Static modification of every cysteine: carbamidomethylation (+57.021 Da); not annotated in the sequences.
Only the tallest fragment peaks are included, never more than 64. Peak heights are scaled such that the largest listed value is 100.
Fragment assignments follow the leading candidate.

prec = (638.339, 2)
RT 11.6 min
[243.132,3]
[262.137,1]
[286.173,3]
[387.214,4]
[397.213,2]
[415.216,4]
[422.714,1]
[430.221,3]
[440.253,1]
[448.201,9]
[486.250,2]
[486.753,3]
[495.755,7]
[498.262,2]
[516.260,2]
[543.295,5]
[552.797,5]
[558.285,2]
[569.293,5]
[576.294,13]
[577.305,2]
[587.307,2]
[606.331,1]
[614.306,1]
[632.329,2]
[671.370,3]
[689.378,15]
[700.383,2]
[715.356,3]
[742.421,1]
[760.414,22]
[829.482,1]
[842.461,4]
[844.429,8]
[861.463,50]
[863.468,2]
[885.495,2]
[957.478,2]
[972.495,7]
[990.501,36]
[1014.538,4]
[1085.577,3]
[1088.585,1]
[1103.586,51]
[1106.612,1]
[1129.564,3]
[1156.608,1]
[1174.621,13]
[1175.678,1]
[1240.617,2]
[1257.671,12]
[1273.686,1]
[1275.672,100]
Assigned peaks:
- 243.132: internal-LE
- 262.137: y2
- 286.173: b3
- 415.216: b4
- 448.201: y4
- 486.753: y9-H2O^2+
- 495.755: y9^2+
- 516.260: b5
- 543.295: y10-H2O^2+
- 558.285: y5-H2O
- 569.293: b6-H2O
- 576.294: y5
- 671.370: y6-H2O
- 689.378: y6
- 700.383: b7
- 760.414: y7
- 844.429: y8-NH3
- 861.463: y8
- 885.495: b9
- 972.495: y9-H2O
- 990.501: y9
- 1014.538: b10
- 1085.577: y10-H2O
- 1103.586: y10
- 1129.564: b11
- 1156.608: y11-H2O
- 1174.621: y11
- 1275.672: precursor
Sequence: TALETALKGEDK - almost certain, 99%
Mods: none
Formula: C54H94N14O21
Intensity explained: 86%
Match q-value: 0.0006
Measured neutral mass: 1274.663 Da
Residues whose order the peaks leave open: none

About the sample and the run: Enzyme: trypsin. Recorded on timsTOF Pro.